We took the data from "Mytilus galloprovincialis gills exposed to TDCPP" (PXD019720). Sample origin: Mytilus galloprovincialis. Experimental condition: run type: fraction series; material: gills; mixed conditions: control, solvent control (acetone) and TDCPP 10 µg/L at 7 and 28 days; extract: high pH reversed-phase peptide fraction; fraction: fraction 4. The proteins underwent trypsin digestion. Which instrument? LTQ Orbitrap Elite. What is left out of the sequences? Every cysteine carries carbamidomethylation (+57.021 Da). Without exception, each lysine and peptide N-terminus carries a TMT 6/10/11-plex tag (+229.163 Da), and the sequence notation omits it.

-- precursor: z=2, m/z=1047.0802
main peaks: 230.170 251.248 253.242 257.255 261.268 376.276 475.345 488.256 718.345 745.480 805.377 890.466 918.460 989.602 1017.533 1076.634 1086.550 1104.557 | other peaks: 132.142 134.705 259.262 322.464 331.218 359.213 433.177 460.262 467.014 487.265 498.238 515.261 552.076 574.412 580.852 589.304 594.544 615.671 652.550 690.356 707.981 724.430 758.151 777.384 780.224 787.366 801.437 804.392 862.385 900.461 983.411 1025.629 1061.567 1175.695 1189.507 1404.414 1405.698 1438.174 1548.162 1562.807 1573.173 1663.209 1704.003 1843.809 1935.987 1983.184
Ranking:
1. EETESLVSPFGNVVK | confident
Modified residues: only the fixed ones; Formula: C88[13C]8H155N19[15N]2O30; Monoisotopic mass: 2092.1458 Da; Share of listed intensity explained: 57%; Backbone bonds with an ion: 13 of 14; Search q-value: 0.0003; From protein: Insulin-like growth factor 2 mRNA-binding protein 1 (MGAL_10B074132, A0A8B6DGX5); Neutral mass: 2092.146 Da; Residues the ladder does not order: P9-F10
Peak labels: 230.170: whole tag, 331.218: a1, 359.213: b1, 376.276: y1, 460.262: a2, 475.345: y2, 488.256: b2, 515.261: PFGNV internal, 574.412: y3, 589.304: b3, 690.356: a4, 718.345: b4, 745.480: y5, 777.384: a5, 787.366: b5-H2O, 805.377: b5, 890.466: a6, 900.461: b6-H2O, 918.460: b6, 989.602: y7, 1017.533: b7, 1076.634: y8, 1086.550: b8-H2O, 1104.557: b8, 1175.695: y9, 1405.698: b11